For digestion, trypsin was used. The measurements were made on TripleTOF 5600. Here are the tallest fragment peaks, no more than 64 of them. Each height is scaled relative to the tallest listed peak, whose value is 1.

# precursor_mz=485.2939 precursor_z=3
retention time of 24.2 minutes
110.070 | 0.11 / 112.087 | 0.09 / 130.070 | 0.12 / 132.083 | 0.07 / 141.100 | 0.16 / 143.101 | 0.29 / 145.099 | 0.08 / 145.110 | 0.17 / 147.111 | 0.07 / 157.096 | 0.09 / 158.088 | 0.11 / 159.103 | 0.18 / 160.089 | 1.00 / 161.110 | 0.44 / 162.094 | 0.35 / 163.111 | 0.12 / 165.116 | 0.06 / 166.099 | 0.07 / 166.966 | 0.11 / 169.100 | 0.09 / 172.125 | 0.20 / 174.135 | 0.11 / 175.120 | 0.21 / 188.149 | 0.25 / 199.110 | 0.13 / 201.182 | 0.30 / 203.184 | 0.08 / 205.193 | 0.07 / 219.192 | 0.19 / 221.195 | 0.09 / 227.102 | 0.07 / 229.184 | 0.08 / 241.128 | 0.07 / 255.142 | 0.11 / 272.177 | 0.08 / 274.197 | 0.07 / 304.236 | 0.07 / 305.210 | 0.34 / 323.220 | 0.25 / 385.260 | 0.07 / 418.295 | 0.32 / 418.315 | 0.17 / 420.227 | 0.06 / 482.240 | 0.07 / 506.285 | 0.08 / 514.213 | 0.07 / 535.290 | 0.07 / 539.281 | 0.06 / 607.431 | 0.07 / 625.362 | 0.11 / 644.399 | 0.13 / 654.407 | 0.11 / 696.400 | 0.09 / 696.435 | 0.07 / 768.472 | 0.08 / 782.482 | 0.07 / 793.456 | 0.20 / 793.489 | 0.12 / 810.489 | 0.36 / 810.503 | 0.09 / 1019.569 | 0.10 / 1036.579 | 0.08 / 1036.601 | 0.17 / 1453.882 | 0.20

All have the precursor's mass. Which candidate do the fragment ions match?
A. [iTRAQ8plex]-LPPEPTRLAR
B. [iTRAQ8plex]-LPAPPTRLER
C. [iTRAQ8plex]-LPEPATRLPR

Best fit: C
b and y ion matches: 3 for A, 3 for B and 7 for C.

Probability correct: 0.98
Annotation: 810.49 y7, 418.30 b1, 175.12 y1, 1453.88 p, 793.46 y7-17, 644.40 b3, 255.14 y2-17, 1019.57 y9-17, 112.09 imm R-17, 1036.58 y9, 272.18 y2, 385.26 y3